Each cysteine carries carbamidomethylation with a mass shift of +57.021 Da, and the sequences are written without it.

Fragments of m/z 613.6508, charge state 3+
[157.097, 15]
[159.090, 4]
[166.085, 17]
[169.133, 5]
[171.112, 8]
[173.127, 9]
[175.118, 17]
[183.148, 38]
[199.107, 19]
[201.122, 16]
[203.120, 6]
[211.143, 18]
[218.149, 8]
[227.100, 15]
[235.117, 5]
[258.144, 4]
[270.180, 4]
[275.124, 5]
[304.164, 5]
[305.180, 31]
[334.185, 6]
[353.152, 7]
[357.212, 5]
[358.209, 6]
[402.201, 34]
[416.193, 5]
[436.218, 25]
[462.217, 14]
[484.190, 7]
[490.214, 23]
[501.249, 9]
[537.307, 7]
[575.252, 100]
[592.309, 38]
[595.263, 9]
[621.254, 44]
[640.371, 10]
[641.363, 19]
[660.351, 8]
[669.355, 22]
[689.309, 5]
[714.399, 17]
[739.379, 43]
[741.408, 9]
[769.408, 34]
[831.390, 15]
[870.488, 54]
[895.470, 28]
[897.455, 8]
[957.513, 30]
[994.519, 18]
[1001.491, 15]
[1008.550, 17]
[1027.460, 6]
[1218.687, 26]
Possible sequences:
1. MGGTHHPLLGVFGVMSAK [secure]
Chemical formula: C82H131N23O21S2 | Monoisotopic mass: 1837.9331 Da | Mass error: -1.4 ppm | Matched intensity: 35% | Bonds covered: 10 of 17 | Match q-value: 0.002 | Stretches of unproven order: M1-H5, P7-L8, G13-V14, A17-K18
Peak labels: 218.149 y2, 305.180 y3, 436.218 y4, 592.309 y6, 739.379 y7, 895.470 y9, 1008.550 y10, 1218.687 y12, 484.190 b5, 621.254 b6, 831.390 b8, 416.193 b8(2+), 1001.491 b10, 501.249 b10(2+), 201.122 y2-NH3, 270.180 int LGV, 304.164 int GVF, 353.152 int GGTH

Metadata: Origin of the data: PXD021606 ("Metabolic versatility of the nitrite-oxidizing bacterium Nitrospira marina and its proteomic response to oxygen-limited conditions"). organism=Nitrospira marina Nb-295. Sample details: strain: Nb-295; material: cells. Protease: trypsin. MS used: Q Exactive.